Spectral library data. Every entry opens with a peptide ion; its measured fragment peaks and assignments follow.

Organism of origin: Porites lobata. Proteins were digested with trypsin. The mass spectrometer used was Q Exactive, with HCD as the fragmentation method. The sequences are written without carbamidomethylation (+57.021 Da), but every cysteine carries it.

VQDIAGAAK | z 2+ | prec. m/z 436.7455
[70.066, 9]
[72.081, 100] [imm(V)]
[84.081, 4] [imm(K-NH3)]
[86.097, 81] [imm(L/I)]
[97.395, 7]
[101.071, 3] [imm(Q)]
[110.072, 8]
[117.102, 26]
[129.102, 11] [y1-H2O+]
[130.086, 3] [y1-NH3+]
[143.118, 3]
[147.113, 9] [y1+]
[157.133, 7]
[171.113, 4]
[175.119, 24]
[178.053, 4]
[183.149, 3]
[192.015, 5]
[194.081, 4]
[199.180, 28]
[200.139, 5] [a2+]
[209.103, 5]
[210.025, 44]
[211.108, 12] [b2-NH3+]
[218.150, 17] [y2+]
[219.113, 4]
[226.020, 13]
[227.114, 36]
[227.175, 8]
[228.134, 15] [b2+]
[244.093, 4] [int(QD)]
[324.166, 6]
[343.161, 4] [b3+]
[346.208, 8] [y4+]
[378.206, 12] [y8-H2O++]
[417.245, 12] [y5+]
[530.331, 6] [y6+]
[645.357, 21] [y7+]
[646.326, 12]
[756.388, 5] [y8-NH3+]
P(correct): 99%

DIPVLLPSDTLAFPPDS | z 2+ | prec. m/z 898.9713
[126.055, 1]
[169.133, 4] [int(PV-CO)]
[195.113, 1] [int(PP)]
[197.128, 7] [int(PV)]
[201.123, 2] [a2+]
[213.087, 4] [int(PD)]
[217.133, 3] [int(FP-CO)]
[229.118, 2] [b2+]
[244.166, 2]
[245.128, 3] [int(FP)]
[300.119, 5] [y3-H2O+]
[310.140, 5] [int(PPD)]
[310.212, 12] [int(IPV)]
[318.129, 18] [y3+]
[326.171, 3] [b3+]
[328.150, 3]
[379.234, 3]
[395.302, 2]
[397.172, 3] [y4-H2O+]
[401.167, 2] [int(PSDT)]
[415.182, 100] [y4+]
[423.296, 4] [int(IPVL)]
[425.239, 8] [b4+]
[492.318, 2]
[510.328, 2] [a5+]
[514.251, 3] [int(PSDTL)]
[520.313, 2] [b5-H2O+]
[538.323, 16] [b5+]
[562.251, 5] [y5+]
[567.276, 2]
[585.287, 6] [int(PSDTLA)]
[623.412, 2] [a6+]
[651.407, 4] [b6+]
[704.360, 2]
[714.345, 4]
[732.356, 7]
[847.381, 3]
[960.466, 2]
[1007.579, 2]
[1269.675, 2]
P(correct): 99%